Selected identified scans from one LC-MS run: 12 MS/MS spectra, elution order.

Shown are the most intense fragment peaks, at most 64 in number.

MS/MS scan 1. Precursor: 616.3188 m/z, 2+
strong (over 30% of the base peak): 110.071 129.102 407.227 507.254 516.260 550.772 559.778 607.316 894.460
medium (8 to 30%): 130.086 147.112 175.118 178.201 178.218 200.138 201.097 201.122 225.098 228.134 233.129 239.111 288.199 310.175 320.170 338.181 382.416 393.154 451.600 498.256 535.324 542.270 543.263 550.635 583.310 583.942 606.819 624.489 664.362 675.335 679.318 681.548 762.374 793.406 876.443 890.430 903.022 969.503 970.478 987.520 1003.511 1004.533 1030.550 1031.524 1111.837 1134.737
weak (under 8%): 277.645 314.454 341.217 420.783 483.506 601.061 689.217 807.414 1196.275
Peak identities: 147.112 is y1, 310.175 is y2, 407.227 is y3, 535.324 is y4, 664.362 is y5, 793.406 is y6, 894.460 is y7, 1031.524 is y8, 516.260 is y8 2+, 559.778 is y9 2+, 201.122 is b2, 338.181 is b3, 543.263 is b9 2+, 129.102 is y1-H2O, 130.086 is y1-NH3, 876.443 is y7-H2O, 507.254 is y8-H2O 2+, 550.772 is y9-H2O 2+, 320.170 is b3-H2O, 607.316 is precursor-H2O 2+, 225.098 is internal-SH, 239.111 is internal-HT, 110.071 is imm(H)
Suggested sequence: ISHTEEKPYK
How sure: 0.99
Bonds covered: 9 of 9

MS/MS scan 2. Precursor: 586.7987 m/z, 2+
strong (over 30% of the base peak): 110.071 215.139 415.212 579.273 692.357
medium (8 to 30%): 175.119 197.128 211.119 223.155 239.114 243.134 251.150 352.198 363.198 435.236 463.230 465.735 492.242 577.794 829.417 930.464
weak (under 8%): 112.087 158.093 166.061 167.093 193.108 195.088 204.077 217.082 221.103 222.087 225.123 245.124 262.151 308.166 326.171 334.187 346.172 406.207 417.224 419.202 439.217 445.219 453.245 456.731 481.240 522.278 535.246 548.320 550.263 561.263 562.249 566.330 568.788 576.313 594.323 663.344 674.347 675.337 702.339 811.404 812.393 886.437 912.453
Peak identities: 175.119 is y1, 262.151 is y2, 363.198 is y3, 492.242 is y4, 579.273 is y5, 692.357 is y6, 829.417 is y7, 415.212 is y7 2+, 930.464 is y8, 465.735 is y8 2+, 522.278 is y9 2+, 243.134 is b2, 481.240 is b4, 594.323 is b5, 158.093 is y1-NH3, 245.124 is y2-NH3, 346.172 is y3-NH3, 561.263 is y5-H2O, 562.249 is y5-NH3, 674.347 is y6-H2O, 675.337 is y6-NH3, 811.404 is y7-H2O, 812.393 is y7-NH3, 406.207 is y7-H2O 2+, 912.453 is y8-H2O, 456.731 is y8-H2O 2+, 225.123 is b2-H2O, 326.171 is b3-H2O, 463.230 is b4-H2O, 576.313 is b5-H2O, 663.344 is b6-H2O, 215.139 is a2, 453.245 is a4, 566.330 is a5, 577.794 is precursor-H2O 2+, 211.119 is internal-TH-CO, 217.082 is internal-SE, 221.103 is internal-TH-H2O, 223.155 is internal-HL-CO, 239.114 is internal-TH, 251.150 is internal-HL, 334.187 is internal-LTH-H2O, 352.198 is internal-LTH, 110.071 is imm(H), 112.087 is imm(R-NH3)
Suggested sequence: ELTHLSETSR
How sure: 0.99
Bonds covered: 9 of 9

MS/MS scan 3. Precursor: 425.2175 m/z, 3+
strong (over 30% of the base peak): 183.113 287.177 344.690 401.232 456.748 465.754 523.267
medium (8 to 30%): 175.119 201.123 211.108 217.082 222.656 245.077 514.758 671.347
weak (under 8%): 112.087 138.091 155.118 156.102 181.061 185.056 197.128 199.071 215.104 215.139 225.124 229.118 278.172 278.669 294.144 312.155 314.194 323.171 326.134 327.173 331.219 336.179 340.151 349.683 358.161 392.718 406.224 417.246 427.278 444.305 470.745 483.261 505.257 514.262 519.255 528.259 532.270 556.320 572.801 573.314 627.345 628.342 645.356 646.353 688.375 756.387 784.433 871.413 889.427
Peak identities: 175.119 is y1, 331.219 is y2, 444.305 is y3, 222.656 is y3 2+, 287.177 is y4 2+, 688.375 is y5, 344.690 is y5 2+, 401.232 is y6 2+, 465.754 is y7 2+, 523.267 is y8 2+, 572.801 is y9 2+, 229.118 is b2, 314.194 is y2-NH3, 427.278 is y3-NH3, 556.320 is y4-NH3, 278.172 is y4-H2O 2+, 671.347 is y5-NH3, 336.179 is y5-NH3 2+, 784.433 is y6-NH3, 392.718 is y6-NH3 2+, 456.748 is y7-H2O 2+, 514.262 is y8-H2O 2+, 514.758 is y8-NH3 2+, 211.108 is b2-H2O, 326.134 is b3-H2O, 201.123 is a2, 215.104 is internal-VD, 217.082 is internal-DE-CO, 245.077 is internal-DE, 340.151 is internal-DEI-H2O, 358.161 is internal-DEI, 112.087 is imm(R-NH3)
Suggested sequence: EVDEIDEIRR
How sure: 0.99
Bonds covered: 9 of 9

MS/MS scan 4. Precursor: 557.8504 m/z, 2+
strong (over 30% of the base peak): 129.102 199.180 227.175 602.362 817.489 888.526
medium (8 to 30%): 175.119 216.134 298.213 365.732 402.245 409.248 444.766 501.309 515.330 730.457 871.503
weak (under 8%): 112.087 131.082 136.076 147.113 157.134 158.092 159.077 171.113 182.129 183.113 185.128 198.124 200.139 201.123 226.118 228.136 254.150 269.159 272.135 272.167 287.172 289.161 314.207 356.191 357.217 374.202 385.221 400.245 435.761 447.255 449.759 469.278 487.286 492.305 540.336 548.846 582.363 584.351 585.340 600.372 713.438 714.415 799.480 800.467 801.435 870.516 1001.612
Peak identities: 175.119 is y1, 289.161 is y2, 402.245 is y3, 515.330 is y4, 602.362 is y5, 730.457 is y6, 365.732 is y6 2+, 817.489 is y7, 409.248 is y7 2+, 888.526 is y8, 444.766 is y8 2+, 1001.612 is y9, 501.309 is y9 2+, 227.175 is b2, 298.213 is b3, 600.372 is b6, 158.092 is y1-NH3, 272.135 is y2-NH3, 385.221 is y3-NH3, 584.351 is y5-H2O, 585.340 is y5-NH3, 713.438 is y6-NH3, 357.217 is y6-NH3 2+, 799.480 is y7-H2O, 800.467 is y7-NH3, 400.245 is y7-H2O 2+, 870.516 is y8-H2O, 871.503 is y8-NH3, 435.761 is y8-H2O 2+, 492.305 is y9-H2O 2+, 582.363 is b6-H2O, 199.180 is a2, 548.846 is precursor-H2O 2+, 131.082 is internal-AS-CO, 157.134 is internal-LA-CO, 159.077 is internal-AS, 183.113 is internal-SL-H2O, 185.128 is internal-LA, 198.124 is internal-SK-H2O, 200.139 is internal-LN-CO, 201.123 is internal-SL, 216.134 is internal-SK, 228.136 is internal-LN, 269.159 is internal-ASK-H2O, 287.172 is internal-ASK, 314.207 is internal-SLL, 374.202 is internal-ASKS, 112.087 is imm(R-NH3)
Suggested sequence: LLASKSLLNR
How sure: 0.99
Bonds covered: 9 of 9

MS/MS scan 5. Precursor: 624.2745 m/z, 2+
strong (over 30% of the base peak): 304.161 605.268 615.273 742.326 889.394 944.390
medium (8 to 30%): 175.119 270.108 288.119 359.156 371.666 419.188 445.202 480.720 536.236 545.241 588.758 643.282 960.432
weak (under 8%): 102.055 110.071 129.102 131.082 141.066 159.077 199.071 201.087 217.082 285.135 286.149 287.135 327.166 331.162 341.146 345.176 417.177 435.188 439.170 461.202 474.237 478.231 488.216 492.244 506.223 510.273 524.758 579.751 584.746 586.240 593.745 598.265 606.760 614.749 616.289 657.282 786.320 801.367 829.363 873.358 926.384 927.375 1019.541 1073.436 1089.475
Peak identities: 175.119 is y1, 304.161 is y2, 419.188 is y3, 605.268 is y4, 742.326 is y5, 371.666 is y5 2+, 889.394 is y6, 445.202 is y6 2+, 960.432 is y7, 480.720 is y7 2+, 1089.475 is y8, 545.241 is y8 2+, 588.758 is y9 2+, 159.077 is b2, 288.119 is b3, 359.156 is b4, 506.223 is b5, 643.282 is b6, 829.363 is b7, 944.390 is b8, 1073.436 is b9, 286.149 is y2-H2O, 287.135 is y2-NH3, 536.236 is y8-H2O 2+, 579.751 is y9-H2O 2+, 141.066 is b2-H2O, 270.108 is b3-H2O, 341.146 is b4-H2O, 488.216 is b5-H2O, 926.384 is b8-H2O, 131.082 is a2, 331.162 is a4, 478.231 is a5, 801.367 is a7, 615.273 is precursor-H2O 2+, 199.071 is internal-SE-H2O, 201.087 is internal-EA, 217.082 is internal-SE, 285.135 is internal-FH, 435.188 is internal-SEAF, 439.170 is internal-HWD, 586.240 is internal-FHWD, 102.055 is imm(E), 110.071 is imm(H)
Suggested sequence: ASEAFHWDER
How sure: 0.99
Bonds covered: 9 of 9

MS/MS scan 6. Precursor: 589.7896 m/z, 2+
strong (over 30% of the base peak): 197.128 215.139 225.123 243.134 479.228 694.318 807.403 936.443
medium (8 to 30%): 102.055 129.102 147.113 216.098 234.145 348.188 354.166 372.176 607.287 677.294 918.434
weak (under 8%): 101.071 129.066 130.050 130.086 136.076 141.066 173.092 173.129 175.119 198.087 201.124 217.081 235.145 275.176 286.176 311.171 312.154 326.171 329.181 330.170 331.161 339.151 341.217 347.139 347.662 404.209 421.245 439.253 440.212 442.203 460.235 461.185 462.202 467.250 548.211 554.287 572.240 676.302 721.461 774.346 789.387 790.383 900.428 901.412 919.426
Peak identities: 147.113 is y1, 234.145 is y2, 348.188 is y3, 479.228 is y4, 607.287 is y5, 694.318 is y6, 347.662 is y6 2+, 807.403 is y7, 404.209 is y7 2+, 936.443 is y8, 243.134 is b2, 372.176 is b3, 129.102 is y1-H2O, 130.086 is y1-NH3, 331.161 is y3-NH3, 462.202 is y4-NH3, 676.302 is y6-H2O, 677.294 is y6-NH3, 339.151 is y6-NH3 2+, 789.387 is y7-H2O, 790.383 is y7-NH3, 918.434 is y8-H2O, 919.426 is y8-NH3, 225.123 is b2-H2O, 354.166 is b3-H2O, 467.250 is b4-H2O, 554.287 is b5-H2O, 102.055 is a1, 215.139 is a2, 173.129 is internal-LS-CO, 198.087 is internal-SQ-H2O, 201.124 is internal-LS, 216.098 is internal-SQ, 311.171 is internal-LSQ-H2O, 329.181 is internal-LSQ, 347.139 is internal-SQM, 101.071 is imm(Q)
Suggested sequence: ELELSQMNSK
How sure: 0.99
Bonds covered: 8 of 9

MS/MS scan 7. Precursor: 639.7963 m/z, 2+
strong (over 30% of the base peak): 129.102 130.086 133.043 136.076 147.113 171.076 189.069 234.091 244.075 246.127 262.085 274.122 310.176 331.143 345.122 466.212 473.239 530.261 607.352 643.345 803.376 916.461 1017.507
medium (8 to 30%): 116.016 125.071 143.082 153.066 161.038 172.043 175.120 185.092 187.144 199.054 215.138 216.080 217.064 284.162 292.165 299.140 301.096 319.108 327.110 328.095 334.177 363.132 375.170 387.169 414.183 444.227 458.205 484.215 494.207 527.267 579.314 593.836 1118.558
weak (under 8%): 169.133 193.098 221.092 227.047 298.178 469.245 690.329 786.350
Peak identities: 147.113 is y1, 310.176 is y2, 473.239 is y3, 530.261 is y4, 643.345 is y5, 803.376 is y6, 916.461 is y7, 1017.507 is y8, 1118.558 is y9, 262.085 is b2, 363.132 is b3, 129.102 is y1-H2O, 130.086 is y1-NH3, 292.165 is y2-H2O, 786.350 is y6-NH3, 244.075 is b2-H2O, 345.122 is b3-H2O, 458.205 is b4-H2O, 133.043 is a1, 234.091 is a2, 187.144 is internal-TL-CO, 193.098 is internal-GY-CO, 215.138 is internal-TL, 221.092 is internal-GY, 246.127 is internal-LC[Carbamidomethyl]-CO, 274.122 is internal-LC[Carbamidomethyl], 331.143 is internal-C[Carbamidomethyl]LG, 334.177 is internal-LGY, 375.170 is internal-TLC[Carbamidomethyl], 444.227 is internal-LC[Carbamidomethyl]LG, 494.207 is internal-C[Carbamidomethyl]LGY, 136.076 is imm(Y)
Suggested sequence: C[Carbamidomethyl]TTLC[Carbamidomethyl]LGYYK
How sure: 0.99
Bonds covered: 9 of 9

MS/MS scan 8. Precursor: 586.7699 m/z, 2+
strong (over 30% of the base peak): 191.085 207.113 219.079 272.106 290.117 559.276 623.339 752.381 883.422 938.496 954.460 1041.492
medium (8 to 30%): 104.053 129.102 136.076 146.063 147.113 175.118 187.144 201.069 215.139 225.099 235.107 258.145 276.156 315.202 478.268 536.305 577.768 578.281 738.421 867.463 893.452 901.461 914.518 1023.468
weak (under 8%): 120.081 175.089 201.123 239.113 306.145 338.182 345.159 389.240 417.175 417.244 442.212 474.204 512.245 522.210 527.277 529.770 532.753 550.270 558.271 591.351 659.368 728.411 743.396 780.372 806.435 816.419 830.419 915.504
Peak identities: 147.113 is y1, 276.156 is y2, 389.240 is y3, 536.305 is y4, 623.339 is y5, 752.381 is y6, 883.422 is y7, 442.212 is y7 2+, 954.460 is y8, 1041.492 is y9, 219.079 is b2, 290.117 is b3, 129.102 is y1-H2O, 258.145 is y2-H2O, 512.245 is y9-H2O 2+, 201.069 is b2-H2O, 272.106 is b3-H2O, 191.085 is a2, 577.768 is precursor-H2O 2+, 207.113 is internal-SF-CO, 235.107 is internal-SF, 104.053 is imm(M), 120.081 is imm(F)
Suggested sequence: MSAMESFIEK
How sure: 0.99
Bonds covered: 9 of 9

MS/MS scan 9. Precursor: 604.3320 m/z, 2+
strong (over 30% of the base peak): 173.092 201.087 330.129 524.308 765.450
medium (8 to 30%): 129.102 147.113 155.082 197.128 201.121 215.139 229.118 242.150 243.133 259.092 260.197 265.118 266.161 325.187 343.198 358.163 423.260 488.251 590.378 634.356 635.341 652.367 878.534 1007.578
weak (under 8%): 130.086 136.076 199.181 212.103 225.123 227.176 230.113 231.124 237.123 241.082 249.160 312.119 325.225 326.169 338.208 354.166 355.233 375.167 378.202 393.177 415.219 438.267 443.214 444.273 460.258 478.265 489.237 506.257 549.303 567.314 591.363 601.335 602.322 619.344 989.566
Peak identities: 147.113 is y1, 260.197 is y2, 423.260 is y3, 524.308 is y4, 652.367 is y5, 765.450 is y6, 878.534 is y7, 1007.578 is y8, 201.087 is b2, 330.129 is b3, 443.214 is b4, 129.102 is y1-H2O, 130.086 is y1-NH3, 634.356 is y5-H2O, 635.341 is y5-NH3, 989.566 is y8-H2O, 312.119 is b3-H2O, 173.092 is a2, 415.219 is a4, 199.181 is internal-IL-CO, 212.103 is internal-QT-H2O, 215.139 is internal-EI-CO, 225.123 is internal-EI-H2O, 227.176 is internal-IL, 230.113 is internal-QT, 237.123 is internal-TY-CO, 241.082 is internal-EE-H2O, 242.150 is internal-LQ, 243.133 is internal-EI, 259.092 is internal-EE, 265.118 is internal-TY, 325.187 is internal-LQT-H2O, 343.198 is internal-LQT, 355.233 is internal-ILQ, 375.167 is internal-QTY-H2O, 378.202 is internal-TYL, 393.177 is internal-QTY, 136.076 is imm(Y)
Suggested sequence: AEEILQTYLK
How sure: 0.99
Bonds covered: 8 of 9

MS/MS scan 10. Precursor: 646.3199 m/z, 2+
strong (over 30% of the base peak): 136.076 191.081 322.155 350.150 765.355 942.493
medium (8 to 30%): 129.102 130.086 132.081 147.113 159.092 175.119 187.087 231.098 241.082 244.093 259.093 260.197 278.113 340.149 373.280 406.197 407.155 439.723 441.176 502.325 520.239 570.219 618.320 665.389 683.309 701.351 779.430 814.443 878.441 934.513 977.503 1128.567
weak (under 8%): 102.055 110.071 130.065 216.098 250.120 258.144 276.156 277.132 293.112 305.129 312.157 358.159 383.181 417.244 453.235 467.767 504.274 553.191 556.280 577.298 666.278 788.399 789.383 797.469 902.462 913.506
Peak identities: 147.113 is y1, 260.197 is y2, 373.280 is y3, 502.325 is y4, 665.389 is y5, 779.430 is y6, 942.493 is y7, 1128.567 is y8, 350.150 is b2, 129.102 is y1-H2O, 130.086 is y1-NH3, 556.280 is y8-NH3 2+, 322.155 is a2, 250.120 is internal-YN-CO, 278.113 is internal-YN, 293.112 is internal-YE, 406.197 is internal-YEI, 407.155 is internal-NYE, 441.176 is internal-YNY, 520.239 is internal-NYEI, 570.219 is internal-YNYE, 102.055 is imm(E), 136.076 is imm(Y), 159.092 is imm(W)
Suggested sequence: YWYNYEILK
How sure: 0.99
Bonds covered: 8 of 8

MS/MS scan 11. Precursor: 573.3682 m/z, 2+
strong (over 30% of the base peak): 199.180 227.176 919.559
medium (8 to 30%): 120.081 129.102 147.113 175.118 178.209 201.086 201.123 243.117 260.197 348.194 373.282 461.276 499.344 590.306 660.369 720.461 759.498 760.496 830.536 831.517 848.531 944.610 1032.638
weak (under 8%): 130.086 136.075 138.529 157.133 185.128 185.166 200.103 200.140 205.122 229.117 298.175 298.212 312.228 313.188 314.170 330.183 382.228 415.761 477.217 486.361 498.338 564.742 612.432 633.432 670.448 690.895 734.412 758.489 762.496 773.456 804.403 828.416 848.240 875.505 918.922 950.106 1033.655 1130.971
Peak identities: 147.113 is y1, 260.197 is y2, 373.282 is y3, 486.361 is y4, 633.432 is y5, 720.461 is y6, 848.531 is y7, 919.559 is y8, 1032.638 is y9, 227.176 is b2, 298.212 is b3, 660.369 is b6, 773.456 is b7, 129.102 is y1-H2O, 130.086 is y1-NH3, 415.761 is y7-H2O 2+, 199.180 is a2, 157.133 is internal-LA-CO, 185.128 is internal-LA, 200.103 is internal-AQ, 313.188 is internal-LAQ, 330.183 is internal-SFI-H2O, 348.194 is internal-SFI, 461.276 is internal-SFIL, 120.081 is imm(F)
Suggested sequence: LLAQSFILLK
How sure: 0.99
Bonds covered: 9 of 9

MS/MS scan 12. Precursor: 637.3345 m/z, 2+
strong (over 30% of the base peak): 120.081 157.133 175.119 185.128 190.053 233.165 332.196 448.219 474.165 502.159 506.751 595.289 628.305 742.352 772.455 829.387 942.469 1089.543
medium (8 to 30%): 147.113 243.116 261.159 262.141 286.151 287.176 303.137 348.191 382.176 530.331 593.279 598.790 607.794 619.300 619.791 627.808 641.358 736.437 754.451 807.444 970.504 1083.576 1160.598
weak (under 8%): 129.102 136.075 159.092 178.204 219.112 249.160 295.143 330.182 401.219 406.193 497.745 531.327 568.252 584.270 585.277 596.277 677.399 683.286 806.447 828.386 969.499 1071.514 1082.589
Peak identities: 147.113 is y1, 262.141 is y2, 448.219 is y3, 595.289 is y4, 742.352 is y5, 829.387 is y6, 942.469 is y7, 1089.543 is y8, 185.128 is b2, 332.196 is b3, 129.102 is y1-H2O, 406.193 is y6-H2O 2+, 1071.514 is y8-H2O, 157.133 is a2, 219.112 is internal-AF, 233.165 is internal-FL-CO, 261.159 is internal-FL, 295.143 is internal-FF, 330.182 is internal-FLS-H2O, 348.191 is internal-FLS, 382.176 is internal-SFF, 568.252 is internal-SFFW, 120.081 is imm(F), 159.092 is imm(W)
Suggested sequence: LAFLSFFWDK
How sure: 0.99
Bonds covered: 8 of 9

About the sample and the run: Recorded for this sample: run type: standard. Which fragmentation method? HCD. Sample: chemically synthesised peptides.